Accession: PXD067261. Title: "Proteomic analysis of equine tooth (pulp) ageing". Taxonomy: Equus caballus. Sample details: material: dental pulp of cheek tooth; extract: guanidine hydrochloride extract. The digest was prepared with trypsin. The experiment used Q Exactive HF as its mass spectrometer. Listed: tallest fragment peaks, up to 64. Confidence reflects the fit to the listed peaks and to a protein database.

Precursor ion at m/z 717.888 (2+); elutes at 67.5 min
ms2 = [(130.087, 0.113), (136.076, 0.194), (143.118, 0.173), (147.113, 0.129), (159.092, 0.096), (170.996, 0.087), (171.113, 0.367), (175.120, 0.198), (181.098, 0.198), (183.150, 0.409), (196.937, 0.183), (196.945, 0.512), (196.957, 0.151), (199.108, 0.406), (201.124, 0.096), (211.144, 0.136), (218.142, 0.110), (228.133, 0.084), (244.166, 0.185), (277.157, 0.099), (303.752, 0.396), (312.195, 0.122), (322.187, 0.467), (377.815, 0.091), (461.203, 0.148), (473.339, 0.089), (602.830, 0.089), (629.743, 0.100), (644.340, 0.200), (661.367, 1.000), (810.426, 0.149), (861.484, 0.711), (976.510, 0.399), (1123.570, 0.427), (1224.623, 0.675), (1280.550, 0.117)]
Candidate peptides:
1) IPTFDSIPIEFR (confidence 99%)
Modified residues: none
Molecular formula: C68H103N15O19
Calculated monoisotopic mass: 1433.7555 Da
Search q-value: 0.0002
Observed mass: 1433.761 Da
Order not shown by the fragments: I1-P2, S6-I7, P8-E10
Assigned peaks: {"175.120": "y1", "322.187": "y2", "661.367": "y5", "861.484": "y7", "976.510": "y8", "1123.570": "y9", "1224.623": "y10", "211.144": "b2", "312.195": "b3", "644.340": "y5-17", "183.150": "a2", "171.113": "int(PT-28)", "181.098": "int(PT-18)", "199.108": "int(PT)", "201.124": "int(SI)", "461.203": "int(PTFD)"}